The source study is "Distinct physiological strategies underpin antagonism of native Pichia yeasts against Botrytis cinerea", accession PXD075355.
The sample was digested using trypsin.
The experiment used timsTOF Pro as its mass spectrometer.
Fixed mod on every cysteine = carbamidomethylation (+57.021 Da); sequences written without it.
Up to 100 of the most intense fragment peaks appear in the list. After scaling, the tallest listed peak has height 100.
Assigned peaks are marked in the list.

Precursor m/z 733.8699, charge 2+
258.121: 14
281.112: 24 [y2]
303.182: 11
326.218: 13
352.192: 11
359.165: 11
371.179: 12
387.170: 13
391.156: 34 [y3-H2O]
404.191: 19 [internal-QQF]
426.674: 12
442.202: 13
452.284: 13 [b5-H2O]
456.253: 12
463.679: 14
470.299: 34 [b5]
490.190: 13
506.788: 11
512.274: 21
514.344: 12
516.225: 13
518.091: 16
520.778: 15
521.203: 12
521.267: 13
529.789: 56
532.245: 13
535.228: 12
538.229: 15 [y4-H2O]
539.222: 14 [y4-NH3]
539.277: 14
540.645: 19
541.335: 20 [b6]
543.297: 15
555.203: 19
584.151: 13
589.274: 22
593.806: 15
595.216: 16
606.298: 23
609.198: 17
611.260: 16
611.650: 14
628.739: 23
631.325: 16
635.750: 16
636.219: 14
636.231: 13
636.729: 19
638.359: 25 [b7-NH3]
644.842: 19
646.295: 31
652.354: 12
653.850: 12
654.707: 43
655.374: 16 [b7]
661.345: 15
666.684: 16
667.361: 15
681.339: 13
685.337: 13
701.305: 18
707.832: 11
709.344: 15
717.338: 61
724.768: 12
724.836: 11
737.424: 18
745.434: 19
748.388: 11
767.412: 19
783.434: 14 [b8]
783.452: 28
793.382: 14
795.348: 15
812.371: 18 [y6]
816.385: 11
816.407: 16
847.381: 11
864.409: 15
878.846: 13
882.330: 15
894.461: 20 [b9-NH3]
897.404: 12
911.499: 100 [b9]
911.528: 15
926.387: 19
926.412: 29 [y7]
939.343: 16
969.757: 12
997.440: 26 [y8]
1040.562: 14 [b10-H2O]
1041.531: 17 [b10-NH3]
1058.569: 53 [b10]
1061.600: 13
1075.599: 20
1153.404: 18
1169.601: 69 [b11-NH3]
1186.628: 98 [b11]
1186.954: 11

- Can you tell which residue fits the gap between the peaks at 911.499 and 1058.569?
  The interval measures 147.070 and matches phenylalanine (F), residue mass 147.068.

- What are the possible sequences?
  1. IGSIVANQQFQFD, probability 0.99